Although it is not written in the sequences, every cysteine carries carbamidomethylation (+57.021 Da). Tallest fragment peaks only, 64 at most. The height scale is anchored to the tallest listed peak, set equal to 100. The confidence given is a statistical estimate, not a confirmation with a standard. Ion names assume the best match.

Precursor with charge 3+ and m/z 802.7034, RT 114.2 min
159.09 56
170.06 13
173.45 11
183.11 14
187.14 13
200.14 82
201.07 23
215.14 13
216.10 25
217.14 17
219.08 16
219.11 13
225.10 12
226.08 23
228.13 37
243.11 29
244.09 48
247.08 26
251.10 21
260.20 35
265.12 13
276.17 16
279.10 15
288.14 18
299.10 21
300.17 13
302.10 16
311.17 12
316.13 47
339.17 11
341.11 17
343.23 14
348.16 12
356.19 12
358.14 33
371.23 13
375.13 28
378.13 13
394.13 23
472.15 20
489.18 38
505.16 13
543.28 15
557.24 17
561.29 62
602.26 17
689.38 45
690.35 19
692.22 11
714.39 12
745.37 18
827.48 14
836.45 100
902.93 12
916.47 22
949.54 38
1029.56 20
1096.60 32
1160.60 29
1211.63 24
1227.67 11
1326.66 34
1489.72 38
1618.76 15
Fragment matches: 260.20 -> y2; 561.29 -> y5; 689.38 -> y6; 836.45 -> y7; 949.54 -> y8; 1096.60 -> y9; 1211.63 -> y10; 1326.66 -> y11; 1489.72 -> y12; 745.37 -> y12^2; 1618.76 -> y13; 902.93 -> y14^2; 247.08 -> b2; 375.13 -> b3; 489.18 -> b4; 602.26 -> b5; 371.23 -> y3-18; 543.28 -> y5-18; 472.15 -> b4-17; 219.08 -> a2; 200.14 -> int(NI-28); 228.13 -> int(NI); 243.11 -> int(QN); 244.09 -> int(DQ); 251.10 -> int(YD-28); 276.17 -> int(FK); 279.10 -> int(YD); 288.14 -> int(WE-28); 300.17 -> int(IW); 302.10 -> int(GDE); 316.13 -> int(WE); 356.19 -> int(QNI); 358.14 -> int(DQN); 378.13 -> int(DDF); 394.13 -> int(YDD); 159.09 -> imm(W)
Assignment: MDQNIWEYDDFIFKGDELK
Probability: 99%
Chemical formula: C110H156N24O35S; Calculated mass: 2405.0886 Da; Bonds covered: 14 of 18; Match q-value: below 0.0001; Protein match: Leucine-rich repeat domain-containing protein (HMPREF0397_0753, D5RC18); Species: Fusobacterium nucleatum; Measured neutral mass: 2405.088 Da

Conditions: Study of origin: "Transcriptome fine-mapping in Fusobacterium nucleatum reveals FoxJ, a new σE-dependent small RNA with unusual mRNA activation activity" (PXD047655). Sample origin: Fusobacterium nucleatum subsp. nucleatum ATCC 23726. Protease for the digest: trypsin. Tandem mass spectra were obtained on Orbitrap Fusion by means of HCD fragmentation.